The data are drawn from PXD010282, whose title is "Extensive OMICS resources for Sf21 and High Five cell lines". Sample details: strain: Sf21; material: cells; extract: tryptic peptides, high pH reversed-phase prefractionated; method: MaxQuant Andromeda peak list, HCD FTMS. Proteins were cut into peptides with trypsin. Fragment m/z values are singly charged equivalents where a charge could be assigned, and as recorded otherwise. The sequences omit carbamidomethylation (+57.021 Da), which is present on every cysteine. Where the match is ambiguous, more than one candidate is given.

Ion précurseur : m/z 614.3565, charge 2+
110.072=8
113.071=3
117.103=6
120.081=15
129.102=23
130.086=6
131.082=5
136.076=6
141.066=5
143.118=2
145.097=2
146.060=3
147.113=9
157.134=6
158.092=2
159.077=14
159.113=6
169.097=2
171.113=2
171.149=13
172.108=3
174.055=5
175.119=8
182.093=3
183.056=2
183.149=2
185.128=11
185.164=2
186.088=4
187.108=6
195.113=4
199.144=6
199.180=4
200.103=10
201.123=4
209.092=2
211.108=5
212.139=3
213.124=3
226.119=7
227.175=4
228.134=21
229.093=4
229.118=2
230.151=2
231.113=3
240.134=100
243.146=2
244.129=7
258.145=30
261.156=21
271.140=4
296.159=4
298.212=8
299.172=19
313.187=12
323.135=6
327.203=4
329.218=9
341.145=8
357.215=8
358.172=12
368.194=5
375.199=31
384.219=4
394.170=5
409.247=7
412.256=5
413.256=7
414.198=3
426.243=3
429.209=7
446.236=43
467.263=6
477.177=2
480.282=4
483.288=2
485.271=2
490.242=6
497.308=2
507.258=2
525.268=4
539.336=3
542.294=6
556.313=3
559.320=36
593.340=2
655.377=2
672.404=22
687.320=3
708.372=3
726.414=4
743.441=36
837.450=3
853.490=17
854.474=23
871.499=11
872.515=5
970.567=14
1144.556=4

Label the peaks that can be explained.
147.113 (y1 +K); 261.156 (y2 +N); 375.199 (y3 +N); 446.236 (y4 +A); 559.320 (y5 +L); 672.404 (y6 +I); 743.441 (y7 +A); 871.499 (y8 +Q); 970.567 (y9 +V); 159.077 (b2 +AS); 258.145 (b3 +V); 357.215 (b4 +V); 485.271 (b5 +Q); 556.313 (b6 +A); 129.102 (y1-H2O); 130.086 (y1-NH3); 243.146 (y2-H2O); 244.129 (y2-NH3); 358.172 (y3-NH3); 429.209 (y4-NH3); 542.294 (y5-NH3); 655.377 (y6-NH3); 726.414 (y7-NH3); 854.474 (y8-NH3); 141.066 (b2-H2O); 240.134 (b3-H2O); 467.263 (b5-H2O); 131.082 (a2); 230.151 (a3); 329.218 (a4); 157.134 (int AI-CO); 158.092 (int AN-CO); 159.113 (int SV-CO); 169.097 (int SV-H2O); 171.149 (int VV-CO); 172.108 (int QA-CO); 185.128 (int AI); 186.088 (int AN); 187.108 (int SV); 199.144 (int VV); 199.180 (int IL-CO); 200.103 (int QA); 227.175 (int IL); 228.134 (int VQ); 229.093 (int NN); 298.212 (int AIL); 299.172 (int VQA); 313.187 (int QAI); 327.203 (int VVQ); 412.256 (int VQAI)

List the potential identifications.
ASVVQAILANNK (99%)

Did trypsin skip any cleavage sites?
The peptide contains none.

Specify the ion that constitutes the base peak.
At m/z 240.134 the ion is b3-H2O, which denotes the first 3 residues (ASV), charge 1+ after loss of water.